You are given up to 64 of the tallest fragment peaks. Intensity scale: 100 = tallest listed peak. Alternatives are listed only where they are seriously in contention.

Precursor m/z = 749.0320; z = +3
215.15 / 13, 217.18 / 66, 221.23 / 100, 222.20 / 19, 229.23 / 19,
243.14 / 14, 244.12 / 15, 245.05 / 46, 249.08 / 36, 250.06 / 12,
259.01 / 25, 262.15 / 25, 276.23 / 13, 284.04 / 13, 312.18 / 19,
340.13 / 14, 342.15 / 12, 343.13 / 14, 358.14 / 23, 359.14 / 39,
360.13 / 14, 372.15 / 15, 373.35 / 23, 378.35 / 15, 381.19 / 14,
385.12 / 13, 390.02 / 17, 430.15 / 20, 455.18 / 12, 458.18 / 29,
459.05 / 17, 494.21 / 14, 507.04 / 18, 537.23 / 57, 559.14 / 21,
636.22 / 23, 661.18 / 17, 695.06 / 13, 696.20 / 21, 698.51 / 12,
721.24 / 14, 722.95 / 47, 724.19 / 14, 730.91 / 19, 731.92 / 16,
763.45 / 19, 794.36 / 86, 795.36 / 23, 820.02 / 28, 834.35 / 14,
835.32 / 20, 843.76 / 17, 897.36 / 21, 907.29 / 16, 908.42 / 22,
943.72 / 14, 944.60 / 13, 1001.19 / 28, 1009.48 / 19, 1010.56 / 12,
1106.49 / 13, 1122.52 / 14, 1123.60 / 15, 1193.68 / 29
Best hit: DENAETAAHIANTIASVFQDK (confidence 99%)
Elemental formula: C95H149N27O36
Theoretical neutral mass: 2244.0659 Da
Error: +3.7 ppm
Matched intensity: 38%
Cleavages seen: 10 of 20
Protein: Probable capsular polysaccharide biosynthesis protein YwqC (ywqC, P96715)
Location: 124-144
Species: Bacillus subtilis
Neutral mass: 2244.074 Da
Stretches of unproven order: D1-E2, T6-I10, N12-I14, A15-S16, F18-Q19, D20-K21
Peak annotations: y7 at 794.36 | a2 at 217.18 | y4 at 537.23 | b2 at 245.05 | b3 at 359.14 | y11 at 1193.68 | y19²⁺ at 1001.19 | y2 at 262.15 | y5 at 636.22 | y7 13C at 795.36 | y17²⁺ at 908.42 | b5 at 559.14 | b4 at 430.15 | y3-H2O at 372.15 | y2-H2O at 244.12 | b11 at 1123.60 | y10 at 1122.52 | b3 13C at 360.13

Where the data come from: The sample is from Bacillus subtilis subsp. subtilis NCIB 3610 = ATCC 6051 = DSM 10. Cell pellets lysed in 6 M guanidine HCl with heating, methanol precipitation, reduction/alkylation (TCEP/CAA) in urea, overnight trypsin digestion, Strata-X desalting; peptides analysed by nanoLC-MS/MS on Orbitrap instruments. Experimental condition: strain: NCIB 3610; material: pellicle biofilm cells; time: 32 h. Proteins were proteolysed with trypsin. The fragments were produced by HCD. Fragments were measured at unit resolution, so match them within 0.5 m/z.